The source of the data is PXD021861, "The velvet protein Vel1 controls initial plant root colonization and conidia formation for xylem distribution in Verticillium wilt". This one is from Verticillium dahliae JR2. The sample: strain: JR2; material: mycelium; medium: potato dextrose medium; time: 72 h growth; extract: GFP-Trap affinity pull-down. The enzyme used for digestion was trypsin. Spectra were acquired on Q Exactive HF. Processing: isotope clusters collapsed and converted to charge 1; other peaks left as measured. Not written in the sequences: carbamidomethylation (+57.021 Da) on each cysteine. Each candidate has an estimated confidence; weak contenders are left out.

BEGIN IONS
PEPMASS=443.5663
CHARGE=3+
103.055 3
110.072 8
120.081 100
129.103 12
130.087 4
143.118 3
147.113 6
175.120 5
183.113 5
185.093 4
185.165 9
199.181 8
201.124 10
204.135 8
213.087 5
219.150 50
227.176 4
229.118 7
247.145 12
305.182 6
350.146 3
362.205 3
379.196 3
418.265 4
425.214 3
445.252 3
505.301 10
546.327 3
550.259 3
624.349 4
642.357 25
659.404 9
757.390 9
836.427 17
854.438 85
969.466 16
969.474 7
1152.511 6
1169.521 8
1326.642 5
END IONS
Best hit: FVIDPDHSLTGK - 0.99
Calculated monoisotopic mass: 1327.6772 Da
Share of listed intensity explained: 83%
Cleavages seen: 10 of 11
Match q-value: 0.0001
Residues whose order the peaks leave open: F1-V2
Fragment matches:
- imm H, 110.07
- imm F, 120.08
- y1-H2O, 129.10
- y1-NH3, 130.09
- y1, 147.11
- internal DP-CO, 185.09
- y4-NH3(2+), 201.12
- y2, 204.14
- internal DP, 213.09
- a2, 219.15
- internal ID, 229.12
- b2, 247.15
- y3, 305.18
- internal PDH, 350.15
- y7(2+), 379.20
- y4, 418.27
- y5, 505.30
- internal PDHSL, 550.26
- y6-H2O, 624.35
- y6, 642.36
- y7, 757.39
- y8-H2O, 836.43
- y8, 854.44
- y9, 969.47